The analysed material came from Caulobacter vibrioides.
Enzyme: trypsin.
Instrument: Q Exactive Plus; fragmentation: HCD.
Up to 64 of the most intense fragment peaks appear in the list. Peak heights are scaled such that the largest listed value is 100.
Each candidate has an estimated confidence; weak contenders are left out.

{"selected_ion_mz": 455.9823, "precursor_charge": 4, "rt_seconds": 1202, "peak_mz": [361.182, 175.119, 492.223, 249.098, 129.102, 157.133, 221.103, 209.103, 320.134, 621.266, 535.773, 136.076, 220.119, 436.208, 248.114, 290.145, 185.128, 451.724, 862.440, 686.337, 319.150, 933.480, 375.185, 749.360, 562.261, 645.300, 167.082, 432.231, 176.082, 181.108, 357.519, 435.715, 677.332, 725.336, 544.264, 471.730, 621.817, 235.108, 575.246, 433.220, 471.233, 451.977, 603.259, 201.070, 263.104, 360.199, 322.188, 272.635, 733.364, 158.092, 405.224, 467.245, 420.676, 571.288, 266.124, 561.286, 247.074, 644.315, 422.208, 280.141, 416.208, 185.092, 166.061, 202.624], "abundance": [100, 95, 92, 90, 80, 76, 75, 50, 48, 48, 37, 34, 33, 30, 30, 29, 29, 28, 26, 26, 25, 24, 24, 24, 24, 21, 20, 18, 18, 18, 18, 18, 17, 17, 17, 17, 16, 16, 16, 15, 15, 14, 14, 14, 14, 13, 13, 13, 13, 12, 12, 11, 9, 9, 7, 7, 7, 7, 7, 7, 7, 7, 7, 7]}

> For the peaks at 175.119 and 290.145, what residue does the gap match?
The spacing of 115.026 matches aspartate (D), whose residue mass is 115.027.

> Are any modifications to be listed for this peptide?
Negative.

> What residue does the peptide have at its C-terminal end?
R (arginine).

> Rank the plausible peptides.
QHALETAHALKEMADR (99%)

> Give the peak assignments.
{"y1": 175.12, "y2": 290.15, "y3": 361.18, "y4": 492.22, "y5": 621.27, "y6": 749.36, "y6(2+)": 375.19, "y7": 862.44, "y8": 933.48, "y8(2+)": 467.25, "y9(2+)": 535.77, "y9(3+)": 357.52, "y10(2+)": 571.29, "y11(2+)": 621.82, "y12(2+)": 686.34, "b2": 266.12, "y1-NH3": 158.09, "y5-H2O": 603.26, "y12-H2O(2+)": 677.33, "b2-H2O": 248.11, "b2-NH3": 249.10, "b3-H2O": 319.15, "b3-NH3": 320.13, "b4-H2O": 432.23, "b4-NH3": 433.22, "b5-NH3": 562.26, "b7-H2O": 733.36, "b8-H2O(2+)": 435.72, "b8-NH3(2+)": 436.21, "b9-H2O(2+)": 471.23, "prec-NH3(4+)": 451.72, "internal AL-CO": 157.13, "internal HA-CO": 181.11, "internal AL": 185.13, "internal HA": 209.10, "internal AHA": 280.14, "internal HAL": 322.19, "prec-NH3(4+) iso1": 451.98, "b9-H2O(2+) iso1": 471.73}

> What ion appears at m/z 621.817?
The peak at m/z 621.817 is the ion y11(2+), which here means the last 11 residues (TAHALKEMADR), charge 2+.

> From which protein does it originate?
2-dehydro-3-deoxyphosphooctonate aldolase (kdsA, B8H5A9), residues 44 to 59.